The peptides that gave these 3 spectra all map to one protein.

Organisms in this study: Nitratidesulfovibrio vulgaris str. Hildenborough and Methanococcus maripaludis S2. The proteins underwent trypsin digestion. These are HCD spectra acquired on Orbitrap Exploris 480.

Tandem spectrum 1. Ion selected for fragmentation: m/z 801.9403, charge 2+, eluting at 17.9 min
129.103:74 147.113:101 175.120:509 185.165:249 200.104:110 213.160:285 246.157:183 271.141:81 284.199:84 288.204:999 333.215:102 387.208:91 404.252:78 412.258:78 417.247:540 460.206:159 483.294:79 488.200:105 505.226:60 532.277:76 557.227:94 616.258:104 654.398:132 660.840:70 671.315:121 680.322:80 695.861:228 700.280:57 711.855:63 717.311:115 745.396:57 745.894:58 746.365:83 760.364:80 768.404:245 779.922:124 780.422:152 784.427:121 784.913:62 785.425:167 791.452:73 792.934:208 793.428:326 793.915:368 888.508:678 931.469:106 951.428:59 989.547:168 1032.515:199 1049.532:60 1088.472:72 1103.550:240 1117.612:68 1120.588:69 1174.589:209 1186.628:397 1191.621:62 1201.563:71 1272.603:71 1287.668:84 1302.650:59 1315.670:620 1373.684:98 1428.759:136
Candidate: LVAQAATYPRDELR
Assignment confidence: high, 99%
Ion assignments:
y2 288.20
b12 1315.67
y3 417.25
y1 175.12
b11 1186.63
p-17(2+) 793.43
b2 213.16
a2 185.17
y6-17 768.40
y9-17 1103.55
y12(2+) 695.86
y10-17 1174.59
p-18(2+) 792.93
y8-17 1032.52
y6 785.43
b13 1428.76
AQ internal 200.10
y7-17 931.47
y12-17 1373.68
b3 284.20
a12 1287.67
AQA internal 271.14
b5 483.29
b4 412.26
y4 532.28
y9 1120.59
y10 1191.62
y8 1049.53
y11-17 1302.65
y13(2+) iso1 745.89
y13(2+) 745.40

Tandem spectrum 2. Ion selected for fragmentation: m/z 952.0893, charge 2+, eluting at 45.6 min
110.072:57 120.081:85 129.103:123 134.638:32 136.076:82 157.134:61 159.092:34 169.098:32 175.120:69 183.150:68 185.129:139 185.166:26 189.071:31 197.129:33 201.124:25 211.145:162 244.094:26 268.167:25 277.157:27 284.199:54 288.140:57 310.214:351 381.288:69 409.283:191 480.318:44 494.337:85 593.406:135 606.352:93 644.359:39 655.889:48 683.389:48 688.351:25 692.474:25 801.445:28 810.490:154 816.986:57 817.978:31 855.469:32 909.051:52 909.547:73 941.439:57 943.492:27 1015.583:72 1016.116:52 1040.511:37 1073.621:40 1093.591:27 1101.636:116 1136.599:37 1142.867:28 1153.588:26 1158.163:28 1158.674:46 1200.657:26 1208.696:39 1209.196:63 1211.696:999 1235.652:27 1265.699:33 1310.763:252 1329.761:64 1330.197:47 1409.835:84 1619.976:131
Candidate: ALVPLVVPVTLLNHYVR
Assignment confidence: high, 99%
Ion assignments:
y10 1211.70
LVP internal 310.21
y11 1310.76
VPLV internal 409.28
PL internal 211.15
y14(2+) 810.49
b2 185.13
b6 593.41
y14 1619.98
y10(2+) 606.35
b5 494.34
y12 1409.84
immonium Y 136.08
y8 1015.58
y1 175.12
PL-28 internal 183.15
a2 157.13
immonium H 110.07
b3 284.20
y11(2+) 655.89
VP internal 197.13
y6 801.45
b7 692.47
VT internal 201.12
y5 688.35

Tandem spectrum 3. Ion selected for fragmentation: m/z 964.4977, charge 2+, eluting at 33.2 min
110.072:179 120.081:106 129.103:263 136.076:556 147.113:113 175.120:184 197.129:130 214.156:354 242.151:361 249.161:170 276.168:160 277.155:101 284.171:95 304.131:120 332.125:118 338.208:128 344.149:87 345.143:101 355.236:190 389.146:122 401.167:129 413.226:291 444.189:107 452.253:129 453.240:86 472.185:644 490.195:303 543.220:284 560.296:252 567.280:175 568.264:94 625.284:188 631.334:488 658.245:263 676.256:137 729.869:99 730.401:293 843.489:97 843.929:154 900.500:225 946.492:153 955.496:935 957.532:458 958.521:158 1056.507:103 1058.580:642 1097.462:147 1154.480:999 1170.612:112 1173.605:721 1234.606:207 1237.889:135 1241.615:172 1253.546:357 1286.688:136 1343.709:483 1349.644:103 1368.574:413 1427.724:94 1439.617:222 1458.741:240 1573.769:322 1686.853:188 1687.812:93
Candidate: QLLDDGLDTGGLVAFHTR
Assignment confidence: fairly high, 90%
Ion assignments:
p-18(2+) 955.50
y11 1173.61
y10 1058.58
y5 631.33
y13 1343.71
y9 957.53
b2 242.15
a2 214.16
y15 1573.77
y6 730.40
y3 413.23
y4 560.30
y14 1458.74
y8 900.50
b3 355.24
b6-17 625.28
y16 1686.85
y1 175.12
immonium H 110.07
b5-18 567.28
y2 276.17
y16(2+) 843.93
y12 1286.69
b4-18 452.25
LDDG internal 401.17
b3-17 338.21
immonium F 120.08
y14(2+) 729.87
y7 843.49
b5-17 568.26
LDD internal 344.15
b4-17 453.24

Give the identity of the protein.
DUF1722 domain-containing protein (DVU_2976, Q726Y0, Nitratidesulfovibrio vulgaris).

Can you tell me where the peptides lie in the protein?
QLLDDGLDTGGLVAFHTR (226-243), LVAQAATYPRDELR (262-275), ALVPLVVPVTLLNHYVR (328-344).

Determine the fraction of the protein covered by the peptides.
Covered: 49 of 370 residues = 13%.